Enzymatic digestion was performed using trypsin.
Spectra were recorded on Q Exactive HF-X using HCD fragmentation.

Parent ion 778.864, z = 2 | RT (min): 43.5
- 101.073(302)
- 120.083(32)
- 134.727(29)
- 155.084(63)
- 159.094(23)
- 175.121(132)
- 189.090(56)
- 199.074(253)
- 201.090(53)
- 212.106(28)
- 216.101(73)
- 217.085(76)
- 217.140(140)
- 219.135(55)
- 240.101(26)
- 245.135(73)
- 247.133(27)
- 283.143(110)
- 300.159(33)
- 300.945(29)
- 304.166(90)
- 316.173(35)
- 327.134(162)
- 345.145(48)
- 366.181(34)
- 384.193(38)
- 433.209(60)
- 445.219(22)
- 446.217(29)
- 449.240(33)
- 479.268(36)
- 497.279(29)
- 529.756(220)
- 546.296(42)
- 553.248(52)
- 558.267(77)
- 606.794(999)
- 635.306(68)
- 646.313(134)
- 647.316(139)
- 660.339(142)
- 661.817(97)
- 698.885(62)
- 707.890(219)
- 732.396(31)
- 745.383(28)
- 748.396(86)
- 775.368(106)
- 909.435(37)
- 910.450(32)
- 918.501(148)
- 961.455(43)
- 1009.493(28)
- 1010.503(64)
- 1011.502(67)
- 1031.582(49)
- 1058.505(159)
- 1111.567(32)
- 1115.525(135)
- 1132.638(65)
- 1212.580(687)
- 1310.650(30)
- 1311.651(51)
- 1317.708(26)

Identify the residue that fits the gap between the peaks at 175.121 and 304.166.
The spacing comes out at 129.045. That corresponds to glutamate (E), residue mass 129.043.

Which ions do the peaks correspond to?
101.073,imm(Q)
155.084,internal PG
159.094,imm(W)
175.121,y1
189.090,a2
199.074,b2-H2O
217.085,b2
283.143,internal QPG
304.166,y2
327.134,b3-H2O
345.145,b3
384.193,internal TQPG
433.209,y3
529.756,y8^2+
546.296,y4
553.248,internal PGPWD
558.267,y9^2+
606.794,y10^2+
660.339,y5
661.817,y11-H2O^2+
775.368,y6
961.455,y7
1058.505,y8
1115.525,y9
1212.580,y10

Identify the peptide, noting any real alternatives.
DTQPGPWDNIEER (confidence 0.99)